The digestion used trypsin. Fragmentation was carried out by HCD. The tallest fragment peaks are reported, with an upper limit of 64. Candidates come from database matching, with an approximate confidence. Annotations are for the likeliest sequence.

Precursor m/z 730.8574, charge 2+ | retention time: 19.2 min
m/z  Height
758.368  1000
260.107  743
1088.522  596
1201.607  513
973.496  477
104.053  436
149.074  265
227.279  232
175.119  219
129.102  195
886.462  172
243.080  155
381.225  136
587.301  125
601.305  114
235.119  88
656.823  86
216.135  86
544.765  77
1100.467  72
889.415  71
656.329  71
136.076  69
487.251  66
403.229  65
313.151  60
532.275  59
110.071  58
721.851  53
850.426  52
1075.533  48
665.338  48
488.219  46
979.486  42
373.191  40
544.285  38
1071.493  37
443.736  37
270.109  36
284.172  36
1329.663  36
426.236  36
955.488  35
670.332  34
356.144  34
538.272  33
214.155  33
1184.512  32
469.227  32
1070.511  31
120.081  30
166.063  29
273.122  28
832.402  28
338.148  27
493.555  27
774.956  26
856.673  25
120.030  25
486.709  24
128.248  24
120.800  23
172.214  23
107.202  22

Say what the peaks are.
ion	m/z
immonium M	104.053
y1	175.119
SK internal	216.135
b2-NH3	243.080
b2	260.107
y2-NH3	273.122
PEE internal	356.144
b3	373.191
y3	403.229
y7++	443.736
PEEL internal	469.227
y8++	487.251
b4	488.219
y4	532.275
y9++	544.765
y10++	601.305
y11-H2O++	656.329
y11-NH3++	656.823
y11++	665.338
parent-H2O++	721.851
y6	758.368
y7	886.462
y8-H2O	955.488
y8	973.496
y9-H2O	1070.511
y9-NH3	1071.493
y9	1088.522
y10	1201.607
y11	1329.663

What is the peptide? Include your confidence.
MQIDSKPEELDR
Certainty: confident, 99%